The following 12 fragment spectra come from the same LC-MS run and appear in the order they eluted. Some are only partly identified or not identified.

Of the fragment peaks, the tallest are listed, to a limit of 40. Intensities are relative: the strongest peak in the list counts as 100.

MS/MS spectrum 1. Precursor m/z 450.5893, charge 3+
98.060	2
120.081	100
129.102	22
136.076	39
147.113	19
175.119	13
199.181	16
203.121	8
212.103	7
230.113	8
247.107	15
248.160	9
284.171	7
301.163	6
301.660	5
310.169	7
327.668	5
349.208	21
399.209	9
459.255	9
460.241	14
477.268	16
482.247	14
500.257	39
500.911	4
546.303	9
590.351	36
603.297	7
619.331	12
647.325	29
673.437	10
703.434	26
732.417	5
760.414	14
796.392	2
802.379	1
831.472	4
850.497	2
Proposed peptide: NRQTFLLQTTK (firm)
PTMs: none | Molecular formula: C59H100N18O18 | Bond coverage: 8 of 10 | Source protein: Metastasis-associated protein MTA2 (Mta2, Q9R190)
Labelled peaks:
immonium F 120.081
y1-18 129.102
y1 147.113
internal QT-18 212.103
internal QT 230.113
y2 248.160
y3 349.208
b3 399.209
y4-18 459.255
y4-17 460.241
y4 477.268
b4-18 482.247
b4 500.257
y5 590.351
a5 619.331
b5 647.325
y6 703.434
a6 732.417
b6 760.414
y7 850.497

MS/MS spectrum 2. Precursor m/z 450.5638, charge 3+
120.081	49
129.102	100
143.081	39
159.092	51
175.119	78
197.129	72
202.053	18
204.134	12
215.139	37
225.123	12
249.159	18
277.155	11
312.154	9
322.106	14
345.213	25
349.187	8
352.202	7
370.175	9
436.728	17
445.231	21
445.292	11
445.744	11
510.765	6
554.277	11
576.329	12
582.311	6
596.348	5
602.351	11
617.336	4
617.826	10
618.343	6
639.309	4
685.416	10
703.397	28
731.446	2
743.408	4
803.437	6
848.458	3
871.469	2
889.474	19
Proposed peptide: ELSMWTEKPTK (firm)
PTMs: none | Molecular formula: C60H96N14O19S | Bond coverage: 6 of 10 | Source protein: Death-inducer obliterator 1 (Dido1, Q8C9B9)
Labelled peaks:
y1-18 129.102
immonium W 159.092
a2 215.139
b2-18 225.123
b3-18 312.154
y3 345.213
y6^2 352.202
y7-17^2 436.728
y8^2 510.765
y9^2 554.277
y5 602.351
y6 703.397
y7-18 871.469
y7 889.474

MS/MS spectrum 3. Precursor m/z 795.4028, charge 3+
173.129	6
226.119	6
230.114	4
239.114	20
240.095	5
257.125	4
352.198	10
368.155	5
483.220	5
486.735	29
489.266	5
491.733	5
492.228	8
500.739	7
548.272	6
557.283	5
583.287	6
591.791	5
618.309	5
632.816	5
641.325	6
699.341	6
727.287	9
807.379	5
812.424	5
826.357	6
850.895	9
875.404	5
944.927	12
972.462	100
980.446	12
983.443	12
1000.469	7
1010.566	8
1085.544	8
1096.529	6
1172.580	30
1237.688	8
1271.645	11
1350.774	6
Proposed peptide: QQQEKETQIVSLPQEENEVK (good)
PTMs: none | Molecular formula: C100H166N28O39 | Bond coverage: 9 of 19 | Source protein: Apoptotic chromatin condensation inducer in the nucleus (Acin1, Q9JIX8)
Labelled peaks:
internal PQ 226.119
internal TQ 230.114
b2-18 239.114
b2-17 240.095
b2 257.125
b3-17 368.155
y8^2 486.735
y4 489.266
b8-18^2 491.733
b8-17^2 492.228
b8^2 500.739
b9-18^2 548.272
b9^2 557.283
y5 618.309
b11-18^2 641.325
internal PQEENE 727.287
y7 875.404
y8 972.462
b8-17 983.443
b8 1000.469
y9 1085.544
b9-17 1096.529
y10 1172.580
y11 1271.645

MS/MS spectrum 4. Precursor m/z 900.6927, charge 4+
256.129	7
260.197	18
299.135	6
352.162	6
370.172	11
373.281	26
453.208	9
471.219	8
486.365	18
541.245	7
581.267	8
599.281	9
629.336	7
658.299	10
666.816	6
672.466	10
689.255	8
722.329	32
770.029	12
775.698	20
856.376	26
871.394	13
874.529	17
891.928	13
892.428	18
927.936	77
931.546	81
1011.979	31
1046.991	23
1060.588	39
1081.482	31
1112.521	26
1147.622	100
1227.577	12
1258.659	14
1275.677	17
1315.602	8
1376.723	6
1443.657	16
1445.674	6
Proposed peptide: DSDPHHHLAAPHQPNSLPASNTQSEGSDSVILLK (firm)
PTMs: none | Molecular formula: C153H239N47O54 | Bond coverage: 16 of 33 | Source protein: Sentrin-specific protease 1 (Senp1, P59110)
Labelled peaks:
internal PAS 256.129
y2 260.197
internal PNS 299.135
internal PASN 370.172
y3 373.281
internal PASNT 471.219
y4 486.365
b10^2 541.245
b16^3 581.267
internal PASNTQ 599.281
y12-18^2 629.336
b12^2 658.299
y6 672.466
b13^2 722.329
b22^3 775.698
b16^2 871.394
y8 874.529
b17^2 927.936
y9 931.546
b19^2 1011.979
b20-17^2 1046.991
y10 1060.588
b10 1081.482
b21^2 1112.521
y11 1147.622
y12-17 1258.659
y12 1275.677
b12 1315.602
y13 1376.723
b13 1443.657

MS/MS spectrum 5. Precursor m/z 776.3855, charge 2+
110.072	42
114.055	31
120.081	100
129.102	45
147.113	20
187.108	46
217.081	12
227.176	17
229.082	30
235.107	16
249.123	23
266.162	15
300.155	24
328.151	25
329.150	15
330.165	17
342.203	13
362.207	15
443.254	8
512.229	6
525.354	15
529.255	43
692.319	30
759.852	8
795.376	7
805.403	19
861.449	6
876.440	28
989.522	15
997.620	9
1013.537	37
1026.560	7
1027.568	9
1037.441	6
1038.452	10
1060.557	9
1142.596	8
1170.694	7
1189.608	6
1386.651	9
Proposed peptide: SFQEALAIYPPCGR (firm)
PTMs: none | Molecular formula: C70H106N18O20S | Bond coverage: 8 of 13
Labelled peaks:
immonium F 120.081
b2 235.107
y5-17 512.229
y5 529.255
y6 692.319
y7 805.403
y8 876.440
y9 989.522
y10 1060.557
y11 1189.608

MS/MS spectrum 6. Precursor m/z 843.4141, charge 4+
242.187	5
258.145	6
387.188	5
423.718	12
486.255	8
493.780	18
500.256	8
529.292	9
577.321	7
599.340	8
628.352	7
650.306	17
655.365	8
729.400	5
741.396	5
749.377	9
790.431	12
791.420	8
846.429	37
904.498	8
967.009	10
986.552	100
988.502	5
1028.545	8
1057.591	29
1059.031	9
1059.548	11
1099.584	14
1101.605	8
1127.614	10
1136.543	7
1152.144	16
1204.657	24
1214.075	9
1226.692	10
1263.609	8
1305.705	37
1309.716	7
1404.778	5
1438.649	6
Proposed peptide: GM[+15.9949]ACVGRTTECTIVPANHFGPIPGVPVGTMWR (tentative)
Labelled peaks:
internal VGT 258.145
y7^2 423.718
y5 650.306
y12^2 655.365
y6 749.377
y7 846.429
y18^2 967.009
y10 1099.584
b22^2 1136.543
y12 1309.716
b14 1438.649

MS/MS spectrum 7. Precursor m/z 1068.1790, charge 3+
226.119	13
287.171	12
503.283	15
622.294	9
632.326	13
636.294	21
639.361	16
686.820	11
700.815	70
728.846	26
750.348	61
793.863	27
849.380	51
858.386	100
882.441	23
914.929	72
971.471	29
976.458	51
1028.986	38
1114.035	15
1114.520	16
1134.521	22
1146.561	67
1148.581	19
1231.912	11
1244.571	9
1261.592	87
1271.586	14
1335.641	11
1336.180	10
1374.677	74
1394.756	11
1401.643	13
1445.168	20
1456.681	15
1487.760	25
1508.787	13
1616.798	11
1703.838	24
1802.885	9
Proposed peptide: GSGLSMSAARSEHEVSEIIDGLSEQENLEK (good)
PTMs: none | Molecular formula: C131H216N38O53S | Bond coverage: 13 of 29 | Source protein: Nuclear receptor corepressor 2 (Ncor2, Q9WU42)
Labelled peaks:
y4 503.283
y11-18^2 622.294
y5 632.326
b13^2 636.294
b14^2 700.815
b15^2 750.348
b16^2 793.863
b17-18^2 849.380
b17^2 858.386
b18^2 914.929
b19^2 971.471
y8 976.458
b20^2 1028.986
b22^2 1114.035
b12 1134.521
y10 1146.561
y11-17 1244.571
y11 1261.592
b13 1271.586
y24^2 1335.641
y12 1374.677
y13 1487.760
y14 1616.798
y15 1703.838
y16 1802.885

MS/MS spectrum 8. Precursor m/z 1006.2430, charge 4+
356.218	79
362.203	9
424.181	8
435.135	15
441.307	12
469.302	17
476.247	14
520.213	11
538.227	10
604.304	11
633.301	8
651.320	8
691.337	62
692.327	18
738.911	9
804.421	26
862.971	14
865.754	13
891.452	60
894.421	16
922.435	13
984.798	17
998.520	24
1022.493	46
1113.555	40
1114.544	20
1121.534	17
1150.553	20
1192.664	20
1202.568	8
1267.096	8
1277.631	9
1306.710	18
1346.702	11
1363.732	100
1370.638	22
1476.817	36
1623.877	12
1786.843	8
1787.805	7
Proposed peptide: ILEIPGPGDNQQVGDLHQTELGPSGVGYQMSISQNGTGK (good)
PTMs: none | Molecular formula: C171H273N49O61S | Bond coverage: 11 of 38 | Source protein: Enhancer of mRNA-decapping protein 3 (Edc3, Q8K2D3)
Labelled peaks:
b3 356.218
y4 362.203
internal PGPGD 424.181
a4 441.307
b4 469.302
y5 476.247
internal PGPGDN 538.227
y6 604.304
y7 691.337
y8 804.421
y9 891.452
y10 1022.493
y11 1150.553
y13 1370.638

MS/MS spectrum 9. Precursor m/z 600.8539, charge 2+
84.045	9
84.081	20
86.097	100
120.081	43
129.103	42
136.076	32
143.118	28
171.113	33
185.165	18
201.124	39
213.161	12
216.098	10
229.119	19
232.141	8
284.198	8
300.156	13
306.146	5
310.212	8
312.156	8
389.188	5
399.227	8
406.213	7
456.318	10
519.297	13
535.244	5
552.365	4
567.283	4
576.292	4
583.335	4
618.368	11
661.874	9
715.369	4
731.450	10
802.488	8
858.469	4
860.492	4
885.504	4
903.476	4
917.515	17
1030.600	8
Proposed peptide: VALDALVLQMK (firm)
PTMs: none | Molecular formula: C54H97N13O15S | Bond coverage: 7 of 10 | Source protein: Probable ATP-dependent RNA helicase DHX34 (Dhx34, Q9DBV3)
Labelled peaks:
immonium Q-17 84.045
immonium K-17 84.081
immonium L/I 86.097
y1-18 129.103
a2 143.118
b2 171.113
internal LV-28 185.165
internal LD-28 201.124
internal LV 213.161
internal LD 229.119
b3 284.198
internal ALD 300.156
y3-17 389.188
b4 399.227
y3 406.213
y4 519.297
y5 618.368
y6 731.450
y7 802.488
y8 917.515
y9 1030.600

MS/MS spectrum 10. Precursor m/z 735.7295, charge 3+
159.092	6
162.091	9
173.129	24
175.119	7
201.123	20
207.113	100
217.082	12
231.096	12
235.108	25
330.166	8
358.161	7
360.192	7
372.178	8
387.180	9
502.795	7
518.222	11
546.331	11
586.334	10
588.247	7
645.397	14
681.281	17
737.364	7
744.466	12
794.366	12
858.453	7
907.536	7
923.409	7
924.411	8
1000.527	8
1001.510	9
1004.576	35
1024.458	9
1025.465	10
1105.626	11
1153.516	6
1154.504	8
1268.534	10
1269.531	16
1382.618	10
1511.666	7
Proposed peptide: SLTETLQNNVTPYVVSLQAK (good)
PTMs: none | Molecular formula: C97H161N25O33 | Bond coverage: 8 of 19 | Source protein: Origin recognition complex subunit 3 (Orc3, Q9JK30)
Labelled peaks:
a2 173.129
b2 201.123
internal PYV 360.192
y9^2 502.795
y5 546.331
y6 645.397
y7 744.466
y8 907.536
b9 1001.510
y9 1004.576
y10 1105.626

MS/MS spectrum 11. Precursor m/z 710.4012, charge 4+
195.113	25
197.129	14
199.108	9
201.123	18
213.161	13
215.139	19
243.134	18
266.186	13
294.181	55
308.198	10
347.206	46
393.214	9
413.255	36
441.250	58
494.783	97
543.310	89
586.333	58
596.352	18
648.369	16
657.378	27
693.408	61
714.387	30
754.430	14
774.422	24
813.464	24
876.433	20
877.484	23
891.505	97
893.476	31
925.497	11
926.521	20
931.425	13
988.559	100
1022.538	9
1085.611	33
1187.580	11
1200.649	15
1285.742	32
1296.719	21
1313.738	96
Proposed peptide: QGPPRPPYPPLLPPVFPPPTPPPQVR (good)
PTMs: none | Molecular formula: C138H208N34O31 | Bond coverage: 8 of 25 | Source protein: Cullin-4B (Cul4b, A2A432)
Labelled peaks:
internal PP 195.113
internal PV 197.129
internal PT 199.108
internal PPV 294.181
internal PPL 308.198
y6^2 347.206
internal PPPT 393.214
internal PPVF 441.250
y9^2 494.783
y10^2 543.310
y5 596.352
b12-18^2 648.369
b12^2 657.378
y6 693.408
b14^2 754.430
b8-17 876.433
y8 891.505
y9 988.559
y10 1085.611
b11 1200.649
a12 1285.742
b12-17 1296.719
b12 1313.738

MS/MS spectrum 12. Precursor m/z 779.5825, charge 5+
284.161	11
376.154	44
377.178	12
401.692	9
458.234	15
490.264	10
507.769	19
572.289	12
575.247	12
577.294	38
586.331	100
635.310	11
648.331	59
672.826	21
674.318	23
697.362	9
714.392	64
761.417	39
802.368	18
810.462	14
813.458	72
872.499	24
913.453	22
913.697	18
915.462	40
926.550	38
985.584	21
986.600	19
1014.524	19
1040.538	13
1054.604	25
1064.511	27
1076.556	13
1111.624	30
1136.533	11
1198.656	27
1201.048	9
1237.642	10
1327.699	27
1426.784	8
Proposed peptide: MLDSTQDQTRQETHSLTEAVEKQFDTLLASLDSR (tentative)
Labelled peaks:
y3 377.178
y4 490.264
y5 577.294
y6 648.331
y7 761.417
b20^2 1136.533
b21^2 1201.048
y11 1237.642

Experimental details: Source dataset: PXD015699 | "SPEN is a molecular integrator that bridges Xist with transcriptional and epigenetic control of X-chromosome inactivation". Source organism: Mus musculus. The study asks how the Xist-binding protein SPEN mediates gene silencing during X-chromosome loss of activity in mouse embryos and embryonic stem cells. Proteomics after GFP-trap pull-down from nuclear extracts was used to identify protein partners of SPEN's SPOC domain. Proteins were digested with trypsin. Peptides were fragmented with HCD and the spectra were recorded on Q Exactive HF-X.